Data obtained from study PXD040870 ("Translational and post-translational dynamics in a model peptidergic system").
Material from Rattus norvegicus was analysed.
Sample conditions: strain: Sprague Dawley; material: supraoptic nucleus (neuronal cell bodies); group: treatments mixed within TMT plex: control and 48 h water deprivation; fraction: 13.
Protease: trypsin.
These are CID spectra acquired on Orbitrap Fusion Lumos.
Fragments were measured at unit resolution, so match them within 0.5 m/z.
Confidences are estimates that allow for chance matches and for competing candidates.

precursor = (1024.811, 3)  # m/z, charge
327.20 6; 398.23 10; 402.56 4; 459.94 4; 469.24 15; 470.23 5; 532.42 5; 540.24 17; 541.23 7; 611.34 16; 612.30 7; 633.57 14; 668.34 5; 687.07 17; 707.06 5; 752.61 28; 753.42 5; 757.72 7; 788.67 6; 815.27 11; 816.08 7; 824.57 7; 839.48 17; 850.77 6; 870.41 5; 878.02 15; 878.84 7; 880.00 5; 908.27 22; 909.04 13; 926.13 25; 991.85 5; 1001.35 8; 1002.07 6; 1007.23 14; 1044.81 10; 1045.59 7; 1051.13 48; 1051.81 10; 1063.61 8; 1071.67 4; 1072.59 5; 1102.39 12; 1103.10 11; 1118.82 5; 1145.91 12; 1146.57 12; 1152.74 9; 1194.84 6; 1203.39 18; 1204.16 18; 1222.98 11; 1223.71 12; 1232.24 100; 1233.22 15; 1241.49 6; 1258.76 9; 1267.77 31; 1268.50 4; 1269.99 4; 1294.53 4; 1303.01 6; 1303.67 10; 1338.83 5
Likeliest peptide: (ac)-AAAAAAAAGDSDSWDADTFSMEDPVRK(tmtpro)
Match probability: 99%
Monoisotopic mass: 3071.4103 Da; Intensity explained: 28%; Organism: Rattus norvegicus; Neutral mass: 3071.411 Da; Stretches of unproven order: A1-A4, D15-A16, D17-T18, S20-E22, D23-K27
Assigned peaks:
m/z 459.94: y5²⁺
m/z 633.57: y8²⁺ +SME
m/z 707.06: y9²⁺ +F
m/z 815.27: y11²⁺ +DT
m/z 908.27: y13²⁺ +DA
m/z 1001.35: y14²⁺ +W
m/z 1044.81: y15²⁺ +S
m/z 1102.39: y16²⁺ +D
m/z 1145.91: y17²⁺ +S
m/z 1203.39: y18²⁺ +D
m/z 327.20: b4
m/z 398.23: b5 +A
m/z 469.24: b6 +A
m/z 540.24: b7 +A
m/z 611.34: b8 +A
m/z 668.34: b9 +G
m/z 870.41: b11 +DS
m/z 1072.59: b13 +DS
m/z 470.23: b6+i
m/z 541.23: b7+i
m/z 612.30: b8+i